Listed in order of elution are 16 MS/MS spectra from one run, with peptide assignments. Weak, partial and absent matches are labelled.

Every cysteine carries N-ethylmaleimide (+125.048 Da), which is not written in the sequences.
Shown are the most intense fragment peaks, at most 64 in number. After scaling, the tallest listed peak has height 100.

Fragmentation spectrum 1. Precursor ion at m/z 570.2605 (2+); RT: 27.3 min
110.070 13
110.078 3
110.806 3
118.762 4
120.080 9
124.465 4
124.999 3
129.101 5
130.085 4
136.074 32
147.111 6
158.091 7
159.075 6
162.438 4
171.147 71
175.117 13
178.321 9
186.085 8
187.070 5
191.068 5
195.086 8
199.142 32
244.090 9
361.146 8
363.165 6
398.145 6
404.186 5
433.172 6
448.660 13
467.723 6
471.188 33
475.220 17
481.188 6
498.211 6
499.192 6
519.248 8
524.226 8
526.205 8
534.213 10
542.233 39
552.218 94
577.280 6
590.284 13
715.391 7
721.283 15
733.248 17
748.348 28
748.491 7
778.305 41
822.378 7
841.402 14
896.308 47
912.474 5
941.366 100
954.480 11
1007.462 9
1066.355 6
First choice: none found

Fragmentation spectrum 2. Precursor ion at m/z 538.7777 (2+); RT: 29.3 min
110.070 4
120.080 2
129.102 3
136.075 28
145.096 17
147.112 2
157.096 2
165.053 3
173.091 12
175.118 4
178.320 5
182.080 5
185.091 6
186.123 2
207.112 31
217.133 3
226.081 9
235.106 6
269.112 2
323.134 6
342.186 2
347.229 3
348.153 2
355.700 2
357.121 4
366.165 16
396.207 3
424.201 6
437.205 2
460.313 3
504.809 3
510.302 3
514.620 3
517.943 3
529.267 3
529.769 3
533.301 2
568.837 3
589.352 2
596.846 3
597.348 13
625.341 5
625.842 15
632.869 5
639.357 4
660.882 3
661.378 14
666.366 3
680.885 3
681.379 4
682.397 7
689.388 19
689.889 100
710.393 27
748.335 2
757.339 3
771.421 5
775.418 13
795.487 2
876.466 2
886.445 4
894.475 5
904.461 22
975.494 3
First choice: not identified

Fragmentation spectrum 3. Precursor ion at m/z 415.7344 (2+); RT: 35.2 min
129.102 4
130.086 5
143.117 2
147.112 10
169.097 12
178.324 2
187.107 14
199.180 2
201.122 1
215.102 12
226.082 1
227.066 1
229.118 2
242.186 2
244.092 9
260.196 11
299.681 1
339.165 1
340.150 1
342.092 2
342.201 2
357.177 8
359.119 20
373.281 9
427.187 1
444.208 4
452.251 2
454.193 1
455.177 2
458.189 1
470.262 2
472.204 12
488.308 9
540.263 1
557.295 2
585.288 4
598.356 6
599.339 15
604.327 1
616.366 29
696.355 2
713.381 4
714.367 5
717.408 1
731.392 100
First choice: VDQDLLK
ID confidence: firm
Molecular formula: C36H63N9O13
What each peak is:
129.102 4 y1-H2O
130.086 5 y1-NH3
143.117 2 ?
147.112 10 y1
169.097 12 ?
178.324 2 ?
187.107 14 a2
199.180 2 ?
201.122 1 DL-CO internal
215.102 12 b2
226.082 1 ?
227.066 1 ?
229.118 2 DL internal
242.186 2 y2-H2O
244.092 9 DQ internal
260.196 11 y2
299.681 1 y5-H2O^2
339.165 1 ?
340.150 1 ?
342.092 2 ?
342.201 2 DLL internal
357.177 8 QDL internal
359.119 20 DQD internal
373.281 9 y3
427.187 1 ?
444.208 4 ?
452.251 2 ?
454.193 1 ?
455.177 2 ?
458.189 1 b4
470.262 2 QDLL internal
472.204 12 DQDL internal
488.308 9 y4
540.263 1 ?
557.295 2 ?
585.288 4 ?
598.356 6 y5-H2O
599.339 15 y5-NH3
604.327 1 ?
616.366 29 y5
696.355 2 ?
713.381 4 y6-H2O
714.367 5 y6-NH3
717.408 1 ?
731.392 100 y6

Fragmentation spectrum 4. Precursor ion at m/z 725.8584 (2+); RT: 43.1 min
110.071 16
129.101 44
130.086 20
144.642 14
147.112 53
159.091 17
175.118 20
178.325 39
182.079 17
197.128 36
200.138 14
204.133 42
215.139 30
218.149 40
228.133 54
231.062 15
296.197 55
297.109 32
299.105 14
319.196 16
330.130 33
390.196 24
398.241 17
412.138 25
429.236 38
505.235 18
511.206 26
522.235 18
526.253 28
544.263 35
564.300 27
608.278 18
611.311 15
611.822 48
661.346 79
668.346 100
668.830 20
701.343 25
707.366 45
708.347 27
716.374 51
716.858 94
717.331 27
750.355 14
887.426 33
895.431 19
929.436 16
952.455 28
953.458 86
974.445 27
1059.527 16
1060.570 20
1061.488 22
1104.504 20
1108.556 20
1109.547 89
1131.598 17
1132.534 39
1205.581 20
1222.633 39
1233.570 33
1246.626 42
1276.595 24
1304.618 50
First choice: DRGIQMWSSATAK
ID confidence: firm
Molecular formula: C61H99N19O20S
What each peak is:
110.071 16 ?
129.101 44 y1-H2O
130.086 20 y1-NH3
144.642 14 ?
147.112 53 y1
159.091 17 imm. W
175.118 20 ?
178.325 39 ?
182.079 17 ?
197.128 36 ?
200.138 14 y2-H2O
204.133 42 ?
215.139 30 ?
218.149 40 y2
228.133 54 ?
231.062 15 ?
296.197 55 ?
297.109 32 ?
299.105 14 ?
319.196 16 y3
330.130 33 ?
390.196 24 ?
398.241 17 ?
412.138 25 ?
429.236 38 ?
505.235 18 y9^2
511.206 26 ?
522.235 18 b9-H2O^2
526.253 28 ?
544.263 35 ?
564.300 27 y6
608.278 18 b11-H2O^2
611.311 15 ?
611.822 48 ?
661.346 79 ?
668.346 100 y12^2
668.830 20 ?
701.343 25 b6
707.366 45 ?
708.347 27 ?
716.374 51 ?
716.858 94 precursor-H2O^2
717.331 27 ?
750.355 14 ?
887.426 33 b7
895.431 19 ?
929.436 16 ?
952.455 28 ?
953.458 86 ?
974.445 27 b8
1059.527 16 ?
1060.570 20 ?
1061.488 22 b9
1104.504 20 ?
1108.556 20 ?
1109.547 89 ?
1131.598 17 ?
1132.534 39 b10
1205.581 20 a11
1222.633 39 ?
1233.570 33 b11
1246.626 42 ?
1276.595 24 ?
1304.618 50 b12

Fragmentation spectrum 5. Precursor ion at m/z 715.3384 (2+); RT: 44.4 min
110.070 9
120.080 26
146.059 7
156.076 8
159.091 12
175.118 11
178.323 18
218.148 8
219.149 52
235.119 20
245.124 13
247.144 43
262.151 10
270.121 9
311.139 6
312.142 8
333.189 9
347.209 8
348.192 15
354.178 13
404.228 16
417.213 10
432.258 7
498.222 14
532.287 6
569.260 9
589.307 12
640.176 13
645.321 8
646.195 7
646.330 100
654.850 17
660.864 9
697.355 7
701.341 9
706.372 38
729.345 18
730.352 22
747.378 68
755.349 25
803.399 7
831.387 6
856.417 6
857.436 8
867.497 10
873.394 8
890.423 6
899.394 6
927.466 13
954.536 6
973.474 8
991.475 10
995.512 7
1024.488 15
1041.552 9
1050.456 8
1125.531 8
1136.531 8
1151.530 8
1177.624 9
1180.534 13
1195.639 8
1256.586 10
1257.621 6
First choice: not identified

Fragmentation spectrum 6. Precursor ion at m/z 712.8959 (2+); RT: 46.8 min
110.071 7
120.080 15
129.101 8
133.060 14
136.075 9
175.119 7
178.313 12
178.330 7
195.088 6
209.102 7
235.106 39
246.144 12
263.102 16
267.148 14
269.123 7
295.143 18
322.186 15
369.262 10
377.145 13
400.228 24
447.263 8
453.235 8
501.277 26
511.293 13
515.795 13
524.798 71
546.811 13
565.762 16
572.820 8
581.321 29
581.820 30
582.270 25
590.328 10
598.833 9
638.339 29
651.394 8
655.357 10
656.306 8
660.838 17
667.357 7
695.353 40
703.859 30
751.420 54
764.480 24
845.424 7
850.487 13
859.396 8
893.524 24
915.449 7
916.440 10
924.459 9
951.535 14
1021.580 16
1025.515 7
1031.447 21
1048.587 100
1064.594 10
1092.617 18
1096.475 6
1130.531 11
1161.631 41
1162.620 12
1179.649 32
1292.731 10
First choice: no confident match

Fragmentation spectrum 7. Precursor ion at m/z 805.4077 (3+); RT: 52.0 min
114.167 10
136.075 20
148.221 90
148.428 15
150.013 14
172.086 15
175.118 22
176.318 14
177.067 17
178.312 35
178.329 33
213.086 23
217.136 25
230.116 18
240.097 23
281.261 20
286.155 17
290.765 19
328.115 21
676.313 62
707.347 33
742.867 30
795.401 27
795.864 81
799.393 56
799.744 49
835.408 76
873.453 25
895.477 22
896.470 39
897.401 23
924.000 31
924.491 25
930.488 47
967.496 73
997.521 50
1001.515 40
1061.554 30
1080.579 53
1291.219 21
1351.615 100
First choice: EYQFTHRPTPGVAPDVLTETR
ID confidence: good
Molecular formula: C107H164N30O34
What each peak is:
114.167 10 ?
136.075 20 imm. Y
148.221 90 ?
148.428 15 ?
150.013 14 ?
172.086 15 ?
175.118 22 y1
176.318 14 ?
177.067 17 ?
178.312 35 ?
178.329 33 ?
213.086 23 ?
217.136 25 ?
230.116 18 ?
240.097 23 ?
281.261 20 ?
286.155 17 ?
290.765 19 ?
328.115 21 ?
676.313 62 ?
707.347 33 b12^2
742.867 30 b13^2
795.401 27 ?
795.864 81 ?
799.393 56 precursor-H2O^3
799.744 49 ?
835.408 76 ?
873.453 25 ?
895.477 22 ?
896.470 39 ?
897.401 23 ?
924.000 31 y17^2
924.491 25 ?
930.488 47 y8
967.496 73 ?
997.521 50 y18^2
1001.515 40 y9
1061.554 30 y19^2
1080.579 53 ?
1291.219 21 ?
1351.615 100 ?

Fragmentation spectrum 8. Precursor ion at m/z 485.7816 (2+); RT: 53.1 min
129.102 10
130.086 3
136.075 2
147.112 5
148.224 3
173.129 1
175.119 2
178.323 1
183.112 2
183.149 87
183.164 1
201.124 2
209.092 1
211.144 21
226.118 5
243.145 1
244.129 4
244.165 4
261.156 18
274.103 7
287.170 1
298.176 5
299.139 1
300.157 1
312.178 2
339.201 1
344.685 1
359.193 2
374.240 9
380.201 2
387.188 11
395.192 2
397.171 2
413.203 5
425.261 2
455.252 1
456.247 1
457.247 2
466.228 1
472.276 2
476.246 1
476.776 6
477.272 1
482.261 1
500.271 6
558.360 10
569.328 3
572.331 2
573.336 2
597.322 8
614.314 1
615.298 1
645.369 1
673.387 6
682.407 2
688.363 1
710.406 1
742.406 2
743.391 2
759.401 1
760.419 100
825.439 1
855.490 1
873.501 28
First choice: IPSDGAALVK
ID confidence: tentative
Could also be: PISDGAALVK (speculative); PISITTPNK (speculative)
What each peak is for the leading candidate:
129.102 10 y1-H2O
130.086 3 y1-NH3
136.075 2 ?
147.112 5 y1
148.224 3 ?
173.129 1 ?
175.119 2 ?
178.323 1 ?
183.112 2 ?
183.149 87 a2
183.164 1 ?
201.124 2 ?
209.092 1 ?
211.144 21 b2
226.118 5 ?
243.145 1 ?
244.129 4 ?
244.165 4 ?
261.156 18 ?
274.103 7 ?
287.170 1 ?
298.176 5 b3
299.139 1 ?
300.157 1 ?
312.178 2 ?
339.201 1 ?
344.685 1 ?
359.193 2 ?
374.240 9 ?
380.201 2 ?
387.188 11 ?
395.192 2 b4-H2O
397.171 2 ?
413.203 5 b4
425.261 2 ?
455.252 1 ?
456.247 1 ?
457.247 2 ?
466.228 1 ?
472.276 2 ?
476.246 1 ?
476.776 6 precursor-H2O^2
477.272 1 precursor-NH3^2
482.261 1 ?
500.271 6 ?
558.360 10 y6
569.328 3 ?
572.331 2 ?
573.336 2 ?
597.322 8 ?
614.314 1 ?
615.298 1 ?
645.369 1 ?
673.387 6 y7
682.407 2 ?
688.363 1 ?
710.406 1 ?
742.406 2 y8-H2O
743.391 2 y8-NH3
759.401 1 ?
760.419 100 y8
825.439 1 ?
855.490 1 ?
873.501 28 ?

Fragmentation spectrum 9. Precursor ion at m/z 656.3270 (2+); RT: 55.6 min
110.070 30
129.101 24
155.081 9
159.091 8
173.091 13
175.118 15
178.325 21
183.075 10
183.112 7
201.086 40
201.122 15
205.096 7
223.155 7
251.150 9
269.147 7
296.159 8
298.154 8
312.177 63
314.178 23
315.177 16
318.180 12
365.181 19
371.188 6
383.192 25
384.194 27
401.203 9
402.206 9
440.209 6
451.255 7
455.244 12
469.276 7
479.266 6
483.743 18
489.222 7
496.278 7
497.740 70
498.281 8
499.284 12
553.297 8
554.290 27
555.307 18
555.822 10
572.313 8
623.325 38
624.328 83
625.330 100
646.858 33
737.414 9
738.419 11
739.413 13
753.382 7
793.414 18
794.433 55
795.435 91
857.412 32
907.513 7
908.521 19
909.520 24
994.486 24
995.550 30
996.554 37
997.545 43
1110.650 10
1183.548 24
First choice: unknown

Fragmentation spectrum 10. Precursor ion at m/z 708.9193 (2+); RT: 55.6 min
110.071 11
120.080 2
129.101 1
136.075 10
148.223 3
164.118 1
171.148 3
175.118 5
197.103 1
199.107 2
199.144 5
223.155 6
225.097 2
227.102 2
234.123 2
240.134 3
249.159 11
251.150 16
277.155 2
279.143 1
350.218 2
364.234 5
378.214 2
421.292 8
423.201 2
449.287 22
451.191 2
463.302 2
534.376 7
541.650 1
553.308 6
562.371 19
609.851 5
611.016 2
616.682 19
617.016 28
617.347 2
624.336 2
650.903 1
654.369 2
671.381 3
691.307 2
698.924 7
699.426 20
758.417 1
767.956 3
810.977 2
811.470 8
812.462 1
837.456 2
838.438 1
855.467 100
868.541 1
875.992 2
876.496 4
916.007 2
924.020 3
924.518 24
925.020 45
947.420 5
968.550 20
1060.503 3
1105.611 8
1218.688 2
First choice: unknown

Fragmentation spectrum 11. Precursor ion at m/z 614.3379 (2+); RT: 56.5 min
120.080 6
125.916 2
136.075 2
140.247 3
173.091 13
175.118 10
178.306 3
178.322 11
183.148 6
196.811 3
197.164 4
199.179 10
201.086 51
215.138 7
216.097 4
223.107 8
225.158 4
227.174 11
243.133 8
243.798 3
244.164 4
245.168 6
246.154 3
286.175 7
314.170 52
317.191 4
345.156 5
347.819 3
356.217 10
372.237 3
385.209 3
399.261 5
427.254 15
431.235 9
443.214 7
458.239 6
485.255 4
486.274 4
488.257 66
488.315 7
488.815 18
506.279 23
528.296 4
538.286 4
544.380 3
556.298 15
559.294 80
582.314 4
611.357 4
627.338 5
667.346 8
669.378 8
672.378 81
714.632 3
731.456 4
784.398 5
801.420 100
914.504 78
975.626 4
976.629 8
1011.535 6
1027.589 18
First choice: no peptide assigned

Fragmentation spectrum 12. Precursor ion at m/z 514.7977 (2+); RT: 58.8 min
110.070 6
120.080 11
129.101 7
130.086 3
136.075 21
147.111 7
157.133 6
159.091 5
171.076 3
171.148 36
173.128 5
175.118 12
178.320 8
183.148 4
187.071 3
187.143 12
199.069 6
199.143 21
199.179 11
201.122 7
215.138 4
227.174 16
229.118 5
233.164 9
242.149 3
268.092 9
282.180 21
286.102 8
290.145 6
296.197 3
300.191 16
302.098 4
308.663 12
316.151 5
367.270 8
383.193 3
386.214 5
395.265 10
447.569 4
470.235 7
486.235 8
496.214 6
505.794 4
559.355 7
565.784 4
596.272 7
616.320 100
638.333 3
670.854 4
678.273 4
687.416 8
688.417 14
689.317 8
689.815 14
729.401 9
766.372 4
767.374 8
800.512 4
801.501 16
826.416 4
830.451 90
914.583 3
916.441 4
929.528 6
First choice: VVTIPSWAR
ID confidence: fair
What each peak is:
110.070 6 ?
120.080 11 ?
129.101 7 ?
130.086 3 ?
136.075 21 ?
147.111 7 ?
157.133 6 ?
159.091 5 imm. W
171.076 3 ?
171.148 36 a2
173.128 5 VT-CO internal
175.118 12 y1
178.320 8 ?
183.148 4 ?
187.071 3 ?
187.143 12 TI-CO internal
199.069 6 ?
199.143 21 b2
199.179 11 ?
201.122 7 VT internal
215.138 4 TI internal
227.174 16 ?
229.118 5 ?
233.164 9 ?
242.149 3 ?
268.092 9 ?
282.180 21 b3-H2O
286.102 8 ?
290.145 6 ?
296.197 3 ?
300.191 16 b3
302.098 4 ?
308.663 12 y5^2
316.151 5 ?
367.270 8 ?
383.193 3 ?
386.214 5 ?
395.265 10 b4-H2O
447.569 4 ?
470.235 7 ?
486.235 8 ?
496.214 6 ?
505.794 4 precursor-H2O^2
559.355 7 ?
565.784 4 ?
596.272 7 ?
616.320 100 y5
638.333 3 ?
670.854 4 ?
678.273 4 ?
687.416 8 ?
688.417 14 ?
689.317 8 ?
689.815 14 ?
729.401 9 y6
766.372 4 ?
767.374 8 ?
800.512 4 ?
801.501 16 ?
826.416 4 ?
830.451 90 y7
914.583 3 ?
916.441 4 ?
929.528 6 y8

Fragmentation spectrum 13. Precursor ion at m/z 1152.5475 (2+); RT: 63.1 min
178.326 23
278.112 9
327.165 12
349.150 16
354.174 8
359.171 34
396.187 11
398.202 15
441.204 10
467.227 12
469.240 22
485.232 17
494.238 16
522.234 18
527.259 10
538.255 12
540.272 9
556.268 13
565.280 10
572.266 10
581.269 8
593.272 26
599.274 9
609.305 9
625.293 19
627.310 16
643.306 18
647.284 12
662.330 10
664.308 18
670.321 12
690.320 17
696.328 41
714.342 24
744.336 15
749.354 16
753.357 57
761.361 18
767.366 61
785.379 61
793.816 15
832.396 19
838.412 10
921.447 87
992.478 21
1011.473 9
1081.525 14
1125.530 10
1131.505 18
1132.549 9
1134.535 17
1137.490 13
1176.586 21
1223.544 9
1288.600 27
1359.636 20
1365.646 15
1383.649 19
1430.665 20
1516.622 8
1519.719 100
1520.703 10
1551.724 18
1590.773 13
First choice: unknown

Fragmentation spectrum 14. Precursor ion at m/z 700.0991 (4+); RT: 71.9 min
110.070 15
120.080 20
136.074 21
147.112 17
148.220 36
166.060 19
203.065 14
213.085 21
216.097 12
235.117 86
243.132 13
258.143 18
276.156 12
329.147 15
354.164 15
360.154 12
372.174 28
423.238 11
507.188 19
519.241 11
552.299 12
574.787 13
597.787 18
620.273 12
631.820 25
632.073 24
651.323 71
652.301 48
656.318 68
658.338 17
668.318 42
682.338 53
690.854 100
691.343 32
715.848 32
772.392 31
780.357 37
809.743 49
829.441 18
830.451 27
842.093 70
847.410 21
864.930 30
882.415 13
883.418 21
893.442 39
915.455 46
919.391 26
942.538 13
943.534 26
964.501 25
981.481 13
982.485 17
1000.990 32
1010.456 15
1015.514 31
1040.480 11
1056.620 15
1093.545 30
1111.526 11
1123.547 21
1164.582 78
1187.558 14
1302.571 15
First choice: no reliable match

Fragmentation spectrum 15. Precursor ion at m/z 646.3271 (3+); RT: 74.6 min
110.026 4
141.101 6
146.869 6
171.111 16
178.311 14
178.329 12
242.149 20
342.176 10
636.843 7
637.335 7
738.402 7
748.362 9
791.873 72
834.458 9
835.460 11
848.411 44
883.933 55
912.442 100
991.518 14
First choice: LGALSLRDDEEMVDFVK
ID confidence: good
Molecular formula: C84H137N21O29S
What each peak is:
110.026 4 ?
141.101 6 ?
146.869 6 ?
171.111 16 b2
178.311 14 ?
178.329 12 ?
242.149 20 b3
342.176 10 ?
636.843 7 ?
637.335 7 ?
738.402 7 ?
748.362 9 y12^2
791.873 72 y13^2
834.458 9 ?
835.460 11 ?
848.411 44 y14^2
883.933 55 y15^2
912.442 100 y16^2
991.518 14 ?

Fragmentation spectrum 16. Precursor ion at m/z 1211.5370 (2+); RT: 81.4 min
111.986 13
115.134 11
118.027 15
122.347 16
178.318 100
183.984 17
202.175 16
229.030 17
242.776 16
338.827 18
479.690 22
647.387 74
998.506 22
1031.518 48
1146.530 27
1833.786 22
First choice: FGEVGVSCEGWDGPDDPYIVR
ID confidence: tentative
What each peak is:
111.986 13 ?
115.134 11 ?
118.027 15 ?
122.347 16 ?
178.318 100 ?
183.984 17 ?
202.175 16 ?
229.030 17 ?
242.776 16 ?
338.827 18 ?
479.690 22 ?
647.387 74 y5
998.506 22 ?
1031.518 48 y9
1146.530 27 y10
1833.786 22 y15

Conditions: Species listed for the study: Yarrowia lipolytica and Rhodotorula toruloides. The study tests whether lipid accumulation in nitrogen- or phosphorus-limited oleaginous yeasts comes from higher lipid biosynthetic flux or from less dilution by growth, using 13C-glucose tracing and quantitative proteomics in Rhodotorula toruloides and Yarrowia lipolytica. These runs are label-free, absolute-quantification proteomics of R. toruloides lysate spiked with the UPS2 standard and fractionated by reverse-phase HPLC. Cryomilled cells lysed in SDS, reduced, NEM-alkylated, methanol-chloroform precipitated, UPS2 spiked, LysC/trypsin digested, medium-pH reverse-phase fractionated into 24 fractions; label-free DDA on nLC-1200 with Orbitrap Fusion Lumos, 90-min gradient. Conditions of this sample: strain: IFO0880; material: cells; method: label-free data-dependent acquisition, Orbitrap Fusion Lumos. Protease used: trypsin. Fragmentation mode: HCD.